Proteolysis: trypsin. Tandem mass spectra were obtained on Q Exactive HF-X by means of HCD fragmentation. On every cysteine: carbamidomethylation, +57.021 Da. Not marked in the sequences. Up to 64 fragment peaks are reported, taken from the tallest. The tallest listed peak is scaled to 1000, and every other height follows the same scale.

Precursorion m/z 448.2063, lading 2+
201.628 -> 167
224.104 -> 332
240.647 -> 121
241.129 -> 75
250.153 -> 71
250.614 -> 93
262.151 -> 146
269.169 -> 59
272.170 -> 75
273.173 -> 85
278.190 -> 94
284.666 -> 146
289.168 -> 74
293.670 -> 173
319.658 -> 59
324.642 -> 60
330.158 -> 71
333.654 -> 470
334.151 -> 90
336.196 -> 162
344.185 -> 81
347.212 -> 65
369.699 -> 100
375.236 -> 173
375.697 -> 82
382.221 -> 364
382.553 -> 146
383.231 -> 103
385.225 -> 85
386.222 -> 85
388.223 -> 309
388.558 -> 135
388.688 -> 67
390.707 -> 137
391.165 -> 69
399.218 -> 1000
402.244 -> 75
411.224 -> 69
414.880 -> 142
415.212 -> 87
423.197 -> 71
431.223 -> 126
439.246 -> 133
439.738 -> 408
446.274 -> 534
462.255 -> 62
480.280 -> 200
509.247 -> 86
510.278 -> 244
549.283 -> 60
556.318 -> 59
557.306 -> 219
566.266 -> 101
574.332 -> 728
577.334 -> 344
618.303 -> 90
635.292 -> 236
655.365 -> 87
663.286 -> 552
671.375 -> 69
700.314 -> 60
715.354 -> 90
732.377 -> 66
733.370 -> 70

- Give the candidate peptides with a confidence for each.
  GS(ph)PQAISR (prob. 99%)

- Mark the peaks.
  224.104 = b3-H3PO4, 262.151 = y2, 336.196 = y6 2+, 375.236 = y3, 399.218 = parent-H3PO4 2+, 423.197 = b5-H3PO4, 446.274 = y4, 556.318 = y5-H2O, 557.306 = y5-NH3, 574.332 = y5

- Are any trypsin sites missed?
  None present.

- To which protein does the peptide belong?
  Protein ELYS (AHCTF1, Q8WYP5), residues 1159 to 1166.

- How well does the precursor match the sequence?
  Compared with the calculated m/z (448.2053), the error amounts to +2.2 ppm.

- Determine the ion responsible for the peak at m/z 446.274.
  The annotation at m/z 446.274 is y4, which stands for the last 4 residues (AISR), charge 1+.